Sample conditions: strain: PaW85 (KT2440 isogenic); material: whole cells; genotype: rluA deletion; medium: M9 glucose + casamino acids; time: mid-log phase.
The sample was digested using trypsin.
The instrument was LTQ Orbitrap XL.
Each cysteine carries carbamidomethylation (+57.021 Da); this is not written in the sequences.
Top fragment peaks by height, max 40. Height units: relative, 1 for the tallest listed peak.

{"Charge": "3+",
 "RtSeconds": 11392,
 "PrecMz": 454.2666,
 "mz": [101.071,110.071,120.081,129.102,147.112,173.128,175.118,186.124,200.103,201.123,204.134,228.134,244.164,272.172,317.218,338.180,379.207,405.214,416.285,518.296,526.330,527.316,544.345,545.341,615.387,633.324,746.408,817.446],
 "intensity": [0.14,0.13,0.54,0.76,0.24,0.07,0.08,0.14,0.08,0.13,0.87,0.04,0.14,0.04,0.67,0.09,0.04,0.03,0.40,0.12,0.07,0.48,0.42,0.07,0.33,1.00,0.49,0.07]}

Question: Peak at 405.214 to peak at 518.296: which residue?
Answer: For a gap of 113.082, the match is leucine or isoleucine (L/I), with residue mass 113.084.

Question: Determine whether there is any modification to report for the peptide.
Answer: None.

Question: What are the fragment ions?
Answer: b5 at 633.324, y2 at 204.134, y1-H2O at 129.102, y3 at 317.218, F immonium at 120.081, b6 at 746.408, y5-NH3 at 527.316, y5 at 544.345, y4 at 416.285, y6 at 615.387, y1 at 147.112, y2-H2O at 186.124, Q immonium at 101.071, b4 at 518.296, internal AQ at 200.103, b7 at 817.446, internal QV at 228.134, b3 at 405.214

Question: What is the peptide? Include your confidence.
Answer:
#1 KFELDLAQVLGK (confidence 99%)

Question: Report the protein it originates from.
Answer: Alcohol dehydrogenase, zinc-containing (PP_1720, Q88M54), residues 234 to 245.

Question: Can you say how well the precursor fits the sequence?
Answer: Theoretical m/z = 454.2660, thus error = +1.3 ppm.

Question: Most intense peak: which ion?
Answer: What appears at m/z 633.324 is b5, namely the first 5 residues (KFELD), charge 1+.

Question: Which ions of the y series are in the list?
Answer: y1, y2, y3, y4, y5 and y6.